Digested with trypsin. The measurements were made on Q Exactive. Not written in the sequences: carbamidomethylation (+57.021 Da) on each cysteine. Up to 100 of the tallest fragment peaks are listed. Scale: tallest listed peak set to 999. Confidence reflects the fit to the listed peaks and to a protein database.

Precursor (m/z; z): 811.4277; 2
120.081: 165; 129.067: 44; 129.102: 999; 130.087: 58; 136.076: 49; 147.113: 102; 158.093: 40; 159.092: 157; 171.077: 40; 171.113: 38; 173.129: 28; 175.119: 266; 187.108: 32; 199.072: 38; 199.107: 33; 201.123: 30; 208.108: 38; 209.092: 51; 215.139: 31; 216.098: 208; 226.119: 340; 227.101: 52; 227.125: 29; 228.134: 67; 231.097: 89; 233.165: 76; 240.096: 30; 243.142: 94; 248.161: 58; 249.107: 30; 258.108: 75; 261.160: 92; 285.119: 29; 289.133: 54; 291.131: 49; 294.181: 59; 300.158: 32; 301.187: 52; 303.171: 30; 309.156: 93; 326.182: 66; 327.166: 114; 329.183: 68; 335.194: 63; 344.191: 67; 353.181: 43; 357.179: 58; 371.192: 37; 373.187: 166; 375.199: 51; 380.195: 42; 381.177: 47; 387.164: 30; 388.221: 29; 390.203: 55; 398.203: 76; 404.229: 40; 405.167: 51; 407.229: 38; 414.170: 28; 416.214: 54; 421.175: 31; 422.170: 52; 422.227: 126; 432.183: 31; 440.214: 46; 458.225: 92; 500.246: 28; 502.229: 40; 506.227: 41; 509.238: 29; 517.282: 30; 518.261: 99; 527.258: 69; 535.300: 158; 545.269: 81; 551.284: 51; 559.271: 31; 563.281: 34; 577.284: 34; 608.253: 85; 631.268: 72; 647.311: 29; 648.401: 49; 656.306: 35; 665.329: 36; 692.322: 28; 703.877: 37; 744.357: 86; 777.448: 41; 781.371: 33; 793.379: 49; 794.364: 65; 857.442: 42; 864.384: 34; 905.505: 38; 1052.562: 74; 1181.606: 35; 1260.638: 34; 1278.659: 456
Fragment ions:
147.113,y1
248.161,y2
335.194,y3
422.227,y4
535.300,y5
648.401,y6
777.448,y7
905.505,y8
1052.562,y9
1181.606,y10
1278.659,y11
703.877,y12 2+
216.098,b2
344.191,b3
129.102,y1-H2O
130.087,y1-NH3
1260.638,y11-H2O
199.072,b2-NH3
326.182,b3-H2O
327.166,b3-NH3
353.181,int. QEI-H2O
371.192,int. QEI
502.229,int. PEFQ
518.261,int. FQEI
744.357,int. PEFQEI
120.081,imm F
Interpretation: TNKPEFQEILSSTK (0.70); else TNKPEFQEIISSTK (0.25)
These differ only by I and L, which have the same mass.
Precursor neutral mass: 1620.841 Da